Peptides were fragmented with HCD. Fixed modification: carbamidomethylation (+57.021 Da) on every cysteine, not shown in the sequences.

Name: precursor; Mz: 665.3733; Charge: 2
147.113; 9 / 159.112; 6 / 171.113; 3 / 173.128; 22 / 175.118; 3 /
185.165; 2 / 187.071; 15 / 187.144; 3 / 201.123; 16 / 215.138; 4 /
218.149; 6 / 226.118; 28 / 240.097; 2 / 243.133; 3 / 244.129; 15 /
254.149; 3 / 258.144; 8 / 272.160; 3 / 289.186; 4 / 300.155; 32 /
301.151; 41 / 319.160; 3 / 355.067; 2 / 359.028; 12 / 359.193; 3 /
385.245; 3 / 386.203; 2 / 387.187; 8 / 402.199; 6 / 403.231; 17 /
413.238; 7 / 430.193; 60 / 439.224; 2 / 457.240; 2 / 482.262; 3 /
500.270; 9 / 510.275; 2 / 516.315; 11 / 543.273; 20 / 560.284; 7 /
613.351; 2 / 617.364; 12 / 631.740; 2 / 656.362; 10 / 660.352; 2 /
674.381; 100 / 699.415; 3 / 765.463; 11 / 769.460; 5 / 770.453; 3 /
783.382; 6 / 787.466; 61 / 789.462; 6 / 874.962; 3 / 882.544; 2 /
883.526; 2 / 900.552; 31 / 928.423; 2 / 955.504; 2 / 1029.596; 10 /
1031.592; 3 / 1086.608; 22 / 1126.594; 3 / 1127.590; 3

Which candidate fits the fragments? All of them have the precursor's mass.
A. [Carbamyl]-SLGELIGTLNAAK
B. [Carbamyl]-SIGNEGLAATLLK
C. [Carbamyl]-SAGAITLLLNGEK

Select A ([Carbamyl]-SLGELIGTLNAAK).

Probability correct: 99%
Assignments: 674.381 [y7+], 787.466 [y8+], 430.193 [b4+], 301.151 [b3+], 300.155 [internal LGE], 900.552 [y9+], 226.118 [b2-H2O+], 1086.608 [y11+], 543.273 [b5+], 403.231 [y4+], 201.123 [y2-NH3+], 244.129 [b2+], 187.071 [internal GE], 617.364 [y6+], 516.315 [y5+], 656.362 [b6+], 1029.596 [y10+], 147.113 [y1+], 413.238 [internal LGEL], 402.199 [a4+], 218.149 [y2+], 769.460 [y8-H2O+], 215.138 [internal TL], 289.186 [y3+], 243.133 [internal EL], 770.453 [y8-NH3+], 171.113 [internal LG], 187.144 [internal TL-CO], 385.245 [internal LIGT], 272.160 [y3-NH3+], 882.544 [y9-H2O+], 386.203 [y4-NH3+], 883.526 [y9-NH3+]